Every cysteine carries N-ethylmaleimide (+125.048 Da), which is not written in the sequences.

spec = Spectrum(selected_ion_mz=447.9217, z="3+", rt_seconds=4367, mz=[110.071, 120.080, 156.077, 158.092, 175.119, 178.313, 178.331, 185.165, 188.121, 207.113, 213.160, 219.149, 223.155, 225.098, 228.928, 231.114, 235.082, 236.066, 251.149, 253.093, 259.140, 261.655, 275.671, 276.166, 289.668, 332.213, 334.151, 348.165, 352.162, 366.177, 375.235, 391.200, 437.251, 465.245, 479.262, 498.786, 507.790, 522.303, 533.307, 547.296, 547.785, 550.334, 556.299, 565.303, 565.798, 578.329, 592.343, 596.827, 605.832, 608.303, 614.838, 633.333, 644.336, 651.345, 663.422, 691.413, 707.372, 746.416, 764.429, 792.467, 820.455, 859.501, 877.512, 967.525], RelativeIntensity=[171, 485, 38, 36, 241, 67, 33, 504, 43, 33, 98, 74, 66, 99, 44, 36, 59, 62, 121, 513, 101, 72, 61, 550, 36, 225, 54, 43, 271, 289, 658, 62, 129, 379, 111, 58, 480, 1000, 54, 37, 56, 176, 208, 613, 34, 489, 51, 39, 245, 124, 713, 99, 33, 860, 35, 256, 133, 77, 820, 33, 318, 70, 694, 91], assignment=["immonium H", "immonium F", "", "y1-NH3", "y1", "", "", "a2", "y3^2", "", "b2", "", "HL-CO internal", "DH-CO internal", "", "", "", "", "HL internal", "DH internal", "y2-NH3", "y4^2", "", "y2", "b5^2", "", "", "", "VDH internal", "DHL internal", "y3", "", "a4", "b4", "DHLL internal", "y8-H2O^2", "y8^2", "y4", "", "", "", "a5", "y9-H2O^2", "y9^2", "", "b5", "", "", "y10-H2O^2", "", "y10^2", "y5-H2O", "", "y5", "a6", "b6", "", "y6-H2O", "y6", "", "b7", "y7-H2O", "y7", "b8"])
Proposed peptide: LVDHLLEFVTR 99%
Modifications: none
Intensity explained: 89%
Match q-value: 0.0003
Residues whose order the peaks leave open: none

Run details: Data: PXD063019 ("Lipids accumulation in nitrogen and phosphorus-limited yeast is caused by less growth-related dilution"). The study's record names Yarrowia lipolytica and Rhodotorula toruloides. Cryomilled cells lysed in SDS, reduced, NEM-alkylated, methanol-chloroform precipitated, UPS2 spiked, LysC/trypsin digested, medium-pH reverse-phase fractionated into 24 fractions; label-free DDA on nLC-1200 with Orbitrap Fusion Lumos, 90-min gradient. The sample: strain: IFO0880; material: cells; method: label-free data-dependent acquisition, Orbitrap Fusion Lumos. The peptides come from proteins digested with trypsin. Fragmentation method: HCD.